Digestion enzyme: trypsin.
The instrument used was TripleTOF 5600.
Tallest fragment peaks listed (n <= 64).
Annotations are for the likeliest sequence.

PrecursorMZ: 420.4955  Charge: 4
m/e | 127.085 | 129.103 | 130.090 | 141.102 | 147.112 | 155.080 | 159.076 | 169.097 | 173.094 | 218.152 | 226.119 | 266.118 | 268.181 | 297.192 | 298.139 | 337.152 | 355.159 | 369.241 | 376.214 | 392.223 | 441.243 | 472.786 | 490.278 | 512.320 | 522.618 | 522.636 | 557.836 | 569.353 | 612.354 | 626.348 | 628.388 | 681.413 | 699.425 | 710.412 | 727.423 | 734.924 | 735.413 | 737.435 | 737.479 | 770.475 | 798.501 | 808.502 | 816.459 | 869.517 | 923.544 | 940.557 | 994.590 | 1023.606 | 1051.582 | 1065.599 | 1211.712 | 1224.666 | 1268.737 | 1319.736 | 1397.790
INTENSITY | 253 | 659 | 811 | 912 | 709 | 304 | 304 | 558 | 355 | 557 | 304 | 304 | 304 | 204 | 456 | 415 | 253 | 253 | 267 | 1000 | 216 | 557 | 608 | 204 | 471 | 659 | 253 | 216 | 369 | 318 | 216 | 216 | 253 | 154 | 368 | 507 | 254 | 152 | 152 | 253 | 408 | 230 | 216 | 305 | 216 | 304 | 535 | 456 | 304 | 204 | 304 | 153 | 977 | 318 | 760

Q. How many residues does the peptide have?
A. Residues: 18.

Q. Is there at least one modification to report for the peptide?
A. No modifications to list.

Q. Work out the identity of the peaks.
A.
- 392.223: y17^4+
- 1268.737: y14
- 1397.790: y15
- 147.112: y1
- 129.103: y1-H2O
- 522.636: y17^3+
- 490.278: y16^3+
- 218.152: y2
- 472.786: y10^2+
- 734.924: y16^2+
- 298.139: PAE internal
- 226.119: GPA internal
- 1211.712: y13
- 376.214: y4
- 735.413: b8
- 355.159: PAEG internal
- 557.836: y12^2+
- 816.459: y9

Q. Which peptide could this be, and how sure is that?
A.
1) LPAEGPAVKRGVGASAAK	99%